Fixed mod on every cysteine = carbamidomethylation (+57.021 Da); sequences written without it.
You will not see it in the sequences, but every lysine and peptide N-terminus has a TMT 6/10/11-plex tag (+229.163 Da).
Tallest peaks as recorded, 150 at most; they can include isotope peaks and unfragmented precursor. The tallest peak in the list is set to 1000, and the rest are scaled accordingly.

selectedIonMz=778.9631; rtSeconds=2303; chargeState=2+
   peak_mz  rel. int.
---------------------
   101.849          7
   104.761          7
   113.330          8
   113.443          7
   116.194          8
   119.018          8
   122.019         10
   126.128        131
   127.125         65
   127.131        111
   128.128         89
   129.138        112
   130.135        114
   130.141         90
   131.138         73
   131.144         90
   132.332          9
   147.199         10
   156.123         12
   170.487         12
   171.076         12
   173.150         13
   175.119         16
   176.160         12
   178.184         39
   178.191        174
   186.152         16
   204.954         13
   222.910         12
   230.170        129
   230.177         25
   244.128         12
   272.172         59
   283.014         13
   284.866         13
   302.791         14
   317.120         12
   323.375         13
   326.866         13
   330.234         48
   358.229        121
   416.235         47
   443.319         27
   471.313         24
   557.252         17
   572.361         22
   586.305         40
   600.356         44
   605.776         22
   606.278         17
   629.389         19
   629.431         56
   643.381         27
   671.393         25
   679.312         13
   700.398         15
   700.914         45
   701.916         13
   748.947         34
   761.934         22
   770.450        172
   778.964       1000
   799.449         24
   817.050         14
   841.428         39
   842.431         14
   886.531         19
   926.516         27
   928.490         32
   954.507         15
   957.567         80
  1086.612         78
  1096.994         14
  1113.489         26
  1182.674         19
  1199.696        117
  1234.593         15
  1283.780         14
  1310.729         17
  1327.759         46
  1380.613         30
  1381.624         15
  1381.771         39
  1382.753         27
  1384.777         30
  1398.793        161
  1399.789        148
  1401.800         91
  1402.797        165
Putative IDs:
#1 QIEAQEKPR - almost certain, 99%
Mods: only the fixed ones; Mass error: +1.8 ppm; Bond coverage: 8 of 8; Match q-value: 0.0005; Source protein: Spectrin beta chain, non-erythrocytic 1 (SPTBN1, Q01082); Species: Homo sapiens; Precursor neutral mass: 1555.912 Da
Peak assignments:
mz,ion
126.13,tag reporter
127.13,tag reporter
127.13,tag reporter
128.13,tag reporter
129.14,tag reporter
130.14,tag reporter
130.14,tag reporter
131.14,tag reporter
131.14,tag reporter
175.12,y1
230.17,cleaved tag
272.17,y2
330.23,a1
358.23,b1
443.32,a2
471.31,b2
572.36,a3
600.36,b3
629.43,y3
643.38,b7(2+)
671.39,b4
770.45,precursor-NH3(2+)
778.96,precursor(2+)
799.45,b5
886.53,y5
928.49,b6
957.57,y6
1086.61,y7
1182.67,y8-NH3
1199.70,y8

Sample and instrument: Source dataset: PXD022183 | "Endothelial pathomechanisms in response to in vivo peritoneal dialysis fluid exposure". The origin of the sample is Homo sapiens. Digestion of the proteins employed trypsin. The measurements used Q Exactive as the mass spectrometer and HCD for fragmentation.